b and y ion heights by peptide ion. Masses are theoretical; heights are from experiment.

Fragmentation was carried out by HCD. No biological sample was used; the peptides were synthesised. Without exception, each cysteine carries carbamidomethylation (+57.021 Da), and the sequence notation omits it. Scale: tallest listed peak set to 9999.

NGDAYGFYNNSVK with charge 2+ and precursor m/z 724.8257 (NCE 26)
1. 147.1128 ... 500 "y1"
2. 172.0717 ... 3100 "b2"
3. 246.1812 ... 200 "y2"
4. 287.0986 ... 4299 "b3"
5. 333.2133 ... 400 "y3"
6. 358.1357 ... 3999 "b4"
7. 447.2562 ... 500 "y4"
8. 521.1990 ... 900 "b5"
9. 546.2615 ... 500 "y9^2+"
10. 561.2991 ... 1100 "y5"
11. 578.2205 ... 200 "b6"
12. 724.3624 ... 3200 "y6"
13. 871.4308 ... 1700 "y7"
14. 928.4523 ... 9999 "y8"
15. 1091.5156 ... 4499 "y9"
16. 1162.5527 ... 1999 "y10"
17. 1277.5797 ... 500 "y11"

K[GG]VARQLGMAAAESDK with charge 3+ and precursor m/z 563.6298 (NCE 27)
1. 147.1128 ... 1000 "y1"
2. 175.0895 ... 200 "y3^2+"
3. 262.1397 ... 400 "y2"
4. 275.1294 ... 100 "y5^2+"
5. 285.1795 ... 100 "b4^2+"
6. 310.6479 ... 300 "y6^2+"
7. 342.2136 ... 800 "b2"
8. 346.1665 ... 700 "y7^2+"
9. 349.1718 ... 1300 "y3"
10. 349.2088 ... 1500 "b5^2+"
11. 405.7509 ... 3899 "b6^2+"
12. 411.6867 ... 700 "y8^2+"
13. 413.2507 ... 400 "b3"
14. 434.2616 ... 4299 "b7^2+"
15. 478.2144 ... 1100 "y4"
16. 499.7818 ... 3401 "b8^2+"
17. 535.3004 ... 3401 "b9^2+"
18. 549.2515 ... 3999 "y5"
19. 569.3518 ... 300 "b4"
20. 570.8190 ... 1899 "b10^2+"
21. 606.3375 ... 500 "b11^2+"
22. 620.2886 ... 5898 "y6"
23. 638.8193 ... 900 "y12^2+"
24. 670.8588 ... 400 "b12^2+"
25. 674.3379 ... 9999 "y13^2+"
26. 691.3257 ... 7299 "y7"
27. 697.4104 ... 1600 "b5"
28. 723.8721 ... 2199 "y14^2+"
29. 771.8883 ... 200 "b14^2+"
30. 810.4944 ... 1100 "b6"
31. 822.3662 ... 2800 "y8"
32. 867.5159 ... 1999 "b7"
33. 879.3876 ... 6401 "y9"
34. 992.4717 ... 600 "y10"
35. 998.5564 ... 1100 "b8"
36. 1069.5935 ... 400 "b9"

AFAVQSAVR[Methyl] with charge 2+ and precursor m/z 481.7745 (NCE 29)
1. 189.1346 ... 2199 "y1"
2. 219.1128 ... 6401 "b2"
3. 288.2030 ... 300 "y2"
4. 290.1499 ... 5600 "b3"
5. 337.2032 ... 300 "y6^2+"
6. 359.2401 ... 900 "y3"
7. 389.2183 ... 300 "b4"
8. 446.2722 ... 5097 "y4"
9. 574.3307 ... 8197 "y5"
10. 673.3992 ... 5000 "y6"
11. 744.4363 ... 9999 "y7"

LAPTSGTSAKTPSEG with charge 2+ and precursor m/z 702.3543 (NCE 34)
1. 185.1284 ... 1600 "b2"
2. 205.0819 ... 700 "y2"
3. 282.1812 ... 200 "b3"
4. 292.1139 ... 1000 "y3"
5. 383.2289 ... 100 "b4"
6. 389.1667 ... 6801 "y4"
7. 490.2144 ... 2099 "y5"
8. 527.2824 ... 100 "b6"
9. 561.7673 ... 200 "y12^2+"
10. 610.2937 ... 9999 "y13^2+"
11. 618.3093 ... 1800 "y6"
12. 645.8123 ... 600 "y14^2+"
13. 689.3464 ... 1100 "y7"
14. 776.3785 ... 1700 "y8"
15. 877.4261 ... 700 "y9"
16. 934.4476 ... 1600 "y10"
17. 1015.5419 ... 500 "b11"
18. 1021.4796 ... 3300 "y11"
19. 1122.5273 ... 1600 "y12"
20. 1219.5801 ... 700 "y13"

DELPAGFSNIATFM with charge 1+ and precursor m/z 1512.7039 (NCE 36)
1. 150.0583 ... 300 "y1"
2. 245.0768 ... 9999 "b2"
3. 297.1267 ... 3300 "y2"
4. 358.1609 ... 7900 "b3"
5. 398.1744 ... 800 "y3"
6. 455.2137 ... 2900 "b4"
7. 526.2507 ... 1899 "b5"
8. 582.2956 ... 400 "y5"
9. 583.2722 ... 4199 "b6"
10. 696.3385 ... 200 "y6"
11. 730.3406 ... 7099 "b7"
12. 817.3727 ... 2199 "b8"
13. 930.4390 ... 200 "y8"
14. 931.4156 ... 3300 "b9"
15. 987.4604 ... 200 "y9"
16. 1044.4996 ... 4099 "b10"
17. 1115.5367 ... 800 "b11"
18. 1155.5503 ... 1899 "y11"

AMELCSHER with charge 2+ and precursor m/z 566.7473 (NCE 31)
1. 175.1190 ... 1400 "y1"
2. 203.0849 ... 5097 "b2"
3. 304.1616 ... 1200 "y2"
4. 332.1275 ... 4299 "b3"
5. 344.6452 ... 900 "y5^2+"
6. 401.1872 ... 1700 "y6^2+"
7. 441.2205 ... 1100 "y3"
8. 445.2115 ... 700 "b4"
9. 465.7085 ... 2099 "y7^2+"
10. 528.2525 ... 4399 "y4"
11. 531.2288 ... 2600 "y8^2+"
12. 688.2831 ... 9901 "y5"
13. 801.3672 ... 7201 "y6"
14. 930.4098 ... 9999 "y7"
15. 1061.4503 ... 300 "y8"

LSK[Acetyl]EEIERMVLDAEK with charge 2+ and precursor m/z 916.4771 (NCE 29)
1. 147.1128 ... 3899 "y1"
2. 201.1234 ... 300 "b2"
3. 276.1554 ... 3100 "y2"
4. 347.1925 ... 7900 "y3"
5. 371.2289 ... 400 "b3"
6. 462.2195 ... 4699 "y4"
7. 500.2715 ... 1000 "b4"
8. 514.2745 ... 1899 "b8^2+"
9. 575.3035 ... 3300 "y5"
10. 579.7948 ... 1200 "b9^2+"
11. 629.3141 ... 2700 "b5"
12. 666.8450 ... 400 "y11^2+"
13. 674.3719 ... 400 "y6"
14. 685.8710 ... 400 "b11^2+"
15. 742.3981 ... 500 "b6"
16. 743.3845 ... 2500 "b12^2+"
17. 778.9031 ... 400 "b13^2+"
18. 816.4191 ... 3501 "y13^2+"
19. 843.4244 ... 600 "b14^2+"
20. 859.9351 ... 2199 "y14^2+"
21. 961.5135 ... 1300 "y8"
22. 1027.5419 ... 1100 "b8"
23. 1090.5562 ... 1200 "y9"
24. 1158.5823 ... 600 "b9"
25. 1203.6401 ... 1100 "y10"
26. 1257.6508 ... 4699 "b10"
27. 1332.6827 ... 1500 "y11"
28. 1370.7349 ... 3798 "b11"
29. 1461.7253 ... 900 "y12"
30. 1485.7617 ... 9999 "b12"
31. 1556.7988 ... 3000 "b13"
32. 1685.8414 ... 3899 "b14"

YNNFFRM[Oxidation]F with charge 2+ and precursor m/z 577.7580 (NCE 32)
1. 166.0863 ... 4882 "y1"
2. 278.1135 ... 9999 "b2"
3. 392.1565 ... 2790 "b3"
4. 469.2228 ... 2790 "y3"
5. 616.2912 ... 9882 "y4"
6. 763.3596 ... 5580 "y5"
7. 877.4025 ... 9418 "y6"
8. 991.4454 ... 3488 "y7"

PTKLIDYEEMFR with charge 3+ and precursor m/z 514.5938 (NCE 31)
1. 175.1190 ... 1999 "y1"
2. 199.1077 ... 700 "b2"
3. 227.1176 ... 200 "y3^2+"
4. 277.1891 ... 300 "b5^2+"
5. 322.1874 ... 2900 "y2"
6. 327.2027 ... 1200 "b3"
7. 334.7025 ... 2099 "b6^2+"
8. 416.2342 ... 1200 "b7^2+"
9. 437.6918 ... 500 "y6^2+"
10. 440.2867 ... 1600 "b4"
11. 453.2278 ... 5000 "y3"
12. 480.7555 ... 800 "b8^2+"
13. 545.2768 ... 400 "b9^2+"
14. 553.3708 ... 1000 "b5"
15. 582.2704 ... 9999 "y4"
16. 668.3978 ... 1400 "b6"
17. 672.3369 ... 600 "y10^2+"
18. 711.3130 ... 5297 "y5"
19. 722.8607 ... 1100 "y11^2+"
20. 831.4611 ... 500 "b7"
21. 874.3763 ... 2099 "y6"
22. 960.5037 ... 200 "b8"
23. 989.4033 ... 1300 "y7"
24. 1089.5463 ... 200 "b9"
25. 1102.4874 ... 500 "y8"
26. 1215.5714 ... 600 "y9"